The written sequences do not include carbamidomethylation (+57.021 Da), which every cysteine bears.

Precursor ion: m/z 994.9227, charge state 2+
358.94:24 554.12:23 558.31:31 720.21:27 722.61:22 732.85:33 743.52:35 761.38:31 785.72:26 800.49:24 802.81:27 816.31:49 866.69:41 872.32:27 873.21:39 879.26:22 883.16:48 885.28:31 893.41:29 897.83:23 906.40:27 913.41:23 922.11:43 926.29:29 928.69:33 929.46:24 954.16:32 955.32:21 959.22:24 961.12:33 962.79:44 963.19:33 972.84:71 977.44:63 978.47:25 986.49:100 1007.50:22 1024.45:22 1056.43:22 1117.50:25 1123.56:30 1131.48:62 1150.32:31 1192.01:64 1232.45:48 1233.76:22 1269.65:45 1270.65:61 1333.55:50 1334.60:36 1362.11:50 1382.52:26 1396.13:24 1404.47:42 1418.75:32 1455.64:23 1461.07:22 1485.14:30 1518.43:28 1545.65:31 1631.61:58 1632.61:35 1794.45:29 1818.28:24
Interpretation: GHYLNATAATMEDM(+15.99)YER (possible); alternatively GHYLNATAATM(+15.99)EDMYER (possible)
From protein: Ribulose bisphosphate carboxylase large chain (rbcL, Q9GFX2)
Residues: 212-228
Organism: Prymnesium parvum
Measured neutral mass: 1987.831 Da
Peaks accounted for, assuming the first: {"b11": 1131.48, "y14": 1631.61, "y11": 1333.55, "y14^2+": 816.31, "y10": 1232.45, "y12": 1404.47, "y11 M+1": 1334.60, "y14 M+1": 1632.61, "y15": 1794.45, "y13": 1518.43, "y15^2+": 897.83}

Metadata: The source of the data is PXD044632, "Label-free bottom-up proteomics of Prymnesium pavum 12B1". In terms of species, the sample is from Prymnesium parvum. Protease for the digest: trypsin. Peptides were fragmented with CID and the spectra were recorded on Orbitrap Fusion. Low-resolution MS/MS; allow 0.5 m/z on fragment masses.